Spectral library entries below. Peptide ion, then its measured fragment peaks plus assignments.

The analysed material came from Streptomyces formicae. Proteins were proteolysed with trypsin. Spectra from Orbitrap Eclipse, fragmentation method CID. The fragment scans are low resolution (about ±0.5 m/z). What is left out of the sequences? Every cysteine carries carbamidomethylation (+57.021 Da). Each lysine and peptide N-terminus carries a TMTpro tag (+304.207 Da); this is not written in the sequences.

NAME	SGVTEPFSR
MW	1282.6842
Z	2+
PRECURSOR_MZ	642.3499
          Peak m/z  RelativeIntensity              label
========================================================
             342.2                152
             455.2                119
             489.3                119             y4-NH3
             492.3                200
             492.9                128
             500.8                396
             501.4                401
             506.3                890                 y4
             548.4                142                 b3
             596.4                126
             607.3                140
             610.3                169
             616.2                149
             617.8                196
             621.4                423
             624.4                344
             630.6                136
             633.5                633       parent-H2O++
             678.8                100
             679.4                135
             735.9                132
             736.4                100                 y6
             760.4                117             b5-H2O
             778.4                999                 b5
             792.5                102
             841.9                113
             892.5                163                 y8
             924.5                688
             925.5                431
             926.5                111
            1054.5                115
            1109.6                116                 b8
            1122.5                135
            1123.6                535
            1124.6                150
            1125.6                285
            1126.6                583
            1127.6                490
            1128.6                422
            1129.6                321
END
Reliability: fairly high

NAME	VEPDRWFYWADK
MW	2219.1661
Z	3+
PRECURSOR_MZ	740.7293
          Peak m/z  RelativeIntensity              label
========================================================
             404.2                 57                 b1
             451.3                224                 y1
             533.3                141                 b2
             566.4                 59                 y2
             637.4                 97                 y3
             638.4                 43         y3 isotope
             699.5                129               b8++
             700.0                 70
             705.7                123
             716.4                 74
             745.4                 49                 b4
             783.3                 42           b9-H2O++
             823.4                 65                 y4
             827.8                 46              b10++
             844.6                273              y10++
             845.2                 38
             852.9                 52
             885.4                278              b11++
             885.9                165
             894.8                 50
             908.9                 41              y11++
             909.4                 52
             958.5                 45
             985.5                 38
             986.4                 56                 y5
             994.5                 57
             995.0                 59
             996.0                 59
            1021.5                 59
            1021.9                 44
            1030.0                251
            1030.6                999
            1031.1                406
            1031.5                160
            1032.0                253
            1032.5                159
            1033.0                312
            1033.5                354
            1034.0                191
            1319.7                 40                 y7
END
Reliability: high

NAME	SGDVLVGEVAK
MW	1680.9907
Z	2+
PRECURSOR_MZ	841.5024
          Peak m/z  RelativeIntensity              label
========================================================
             392.2                 68                 b1
             451.4                346                 y1
             522.4                343                 y2
             564.3                674                 b3
             621.5                242                 y3
             663.4                329                 b4
             750.5                 88                 y4
             776.5                573                 b5
             806.4                190
             806.8                161
             807.5                999                 y5
             808.5                 91         y5 isotope
             815.3                105
             823.5                 75
             832.5                223       parent-H2O++
             875.6                751                 b6
             876.6                 79         b6 isotope
             906.6                330                 y6
             932.6                 84                 b7
            1019.7                302                 y7
            1061.6                377                 b8
            1062.6                 72         b8 isotope
            1090.1                 75
            1118.8                519                 y8
            1119.7                 82         y8 isotope
            1160.7                378                 b9
            1184.5                 86
            1231.7                381                b10
            1232.6                 71        b10 isotope
            1290.8                117                y10
            1377.8                 96
            1452.9                151
            1520.9                168
            1521.8                325
            1522.9                121
            1523.9                106
            1524.9                245
            1525.9                312
            1526.9                738
            1527.8                366
END
Reliability: high